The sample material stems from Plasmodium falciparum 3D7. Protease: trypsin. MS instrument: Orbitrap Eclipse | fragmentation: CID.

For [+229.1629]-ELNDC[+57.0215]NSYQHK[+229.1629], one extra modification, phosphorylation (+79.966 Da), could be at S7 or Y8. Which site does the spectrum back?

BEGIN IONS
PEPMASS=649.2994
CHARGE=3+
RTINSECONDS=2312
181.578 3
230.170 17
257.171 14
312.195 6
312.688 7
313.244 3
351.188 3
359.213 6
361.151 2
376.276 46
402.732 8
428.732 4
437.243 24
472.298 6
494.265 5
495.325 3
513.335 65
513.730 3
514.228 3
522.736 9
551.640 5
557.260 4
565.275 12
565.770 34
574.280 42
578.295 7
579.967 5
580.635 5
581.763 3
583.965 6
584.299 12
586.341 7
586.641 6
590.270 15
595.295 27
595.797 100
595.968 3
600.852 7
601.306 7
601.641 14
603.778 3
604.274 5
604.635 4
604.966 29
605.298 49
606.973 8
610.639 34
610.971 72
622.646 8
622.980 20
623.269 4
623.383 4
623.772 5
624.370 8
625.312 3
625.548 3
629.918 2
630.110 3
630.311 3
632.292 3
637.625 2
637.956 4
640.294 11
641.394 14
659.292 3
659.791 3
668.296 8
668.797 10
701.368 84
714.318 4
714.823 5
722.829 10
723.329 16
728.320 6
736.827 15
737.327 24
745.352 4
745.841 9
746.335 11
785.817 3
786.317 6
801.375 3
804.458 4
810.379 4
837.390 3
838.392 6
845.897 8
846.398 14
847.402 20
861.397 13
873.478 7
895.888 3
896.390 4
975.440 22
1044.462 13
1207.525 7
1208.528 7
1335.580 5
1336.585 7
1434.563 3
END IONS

A fit to y4++ at 402.732 and y4 at 804.458 is obtained with S7 and not with Y8. The modification is placed on S7, which gives [+229.1629]-ELNDC[+57.0215]NS[+79.9663]YQHK[+229.1629].

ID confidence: firm
Labelled peaks:
b4	701.368
y2	513.335
y1	376.276
y7-H3PO4++	574.280
y5-H3PO4++	437.243
b10-H3PO4++ iso1	737.327
b6	975.440
intact tag	230.170
b10-H3PO4++	736.827
y2++	257.171
y3	641.394
b7-H3PO4	1044.462
b5	861.397
y4++	402.732
y3-NH3	624.370
b8-H3PO4 iso1	1208.528
b8-H3PO4	1207.525
b3	586.341
y5-H3PO4	873.478
y3-NH3++	312.688
b9-H3PO4 iso1	1336.585
b10++ iso1	786.317
b1	359.213
b2	472.298
b9-H3PO4	1335.580
y7++ iso1	623.772
y6-H3PO4++	494.265
y4	804.458
y10-H3PO4++	745.352
y3-H2O	623.383
y7++	623.269
b10++	785.817
y2-H2O	495.325